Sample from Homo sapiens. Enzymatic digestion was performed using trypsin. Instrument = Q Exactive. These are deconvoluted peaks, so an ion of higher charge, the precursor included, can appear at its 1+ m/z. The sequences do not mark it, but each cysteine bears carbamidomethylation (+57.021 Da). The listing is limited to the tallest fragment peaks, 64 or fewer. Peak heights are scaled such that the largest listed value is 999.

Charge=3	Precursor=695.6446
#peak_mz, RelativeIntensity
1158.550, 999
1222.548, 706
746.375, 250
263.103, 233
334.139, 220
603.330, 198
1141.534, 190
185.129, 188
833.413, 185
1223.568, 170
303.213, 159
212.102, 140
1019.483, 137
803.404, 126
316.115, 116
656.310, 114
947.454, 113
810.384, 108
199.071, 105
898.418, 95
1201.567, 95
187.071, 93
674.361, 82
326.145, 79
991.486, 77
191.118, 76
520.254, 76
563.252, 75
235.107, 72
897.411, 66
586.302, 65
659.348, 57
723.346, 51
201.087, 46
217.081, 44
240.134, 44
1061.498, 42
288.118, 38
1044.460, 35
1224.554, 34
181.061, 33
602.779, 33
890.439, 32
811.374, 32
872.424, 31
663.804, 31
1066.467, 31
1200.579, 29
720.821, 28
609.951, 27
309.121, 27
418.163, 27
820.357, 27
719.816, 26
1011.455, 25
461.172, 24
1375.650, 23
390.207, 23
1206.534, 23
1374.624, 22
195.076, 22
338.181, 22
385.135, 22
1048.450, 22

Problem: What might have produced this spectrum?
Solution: IAFDAESEPNNSSGSM[Oxidation]EKR 99%

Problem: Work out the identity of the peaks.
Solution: 1158.55: y11-CH4SO, 1222.55: y11, 334.14: AFD internal, 185.13: b2, 833.41: y8-CH4SO, 303.21: y2, 316.12: DAE internal, 947.45: y9-CH4SO, 810.38: y7, 326.15: PNN internal, 563.25: y10^2+, 897.41: y8, 659.35: y6-CH4SO, 723.35: y6, 1061.50: y10-CH4SO, 288.12: AES internal, 602.78: y11-H2O^2+, 719.82: y13^2+, 1011.46: y9, 1374.62: y13-CH4SO

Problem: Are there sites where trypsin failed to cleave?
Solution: 1 found, after K18.

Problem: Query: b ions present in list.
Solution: b2.

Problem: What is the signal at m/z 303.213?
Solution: m/z 303.213 is y2: the last 2 residues (KR), charge 1+.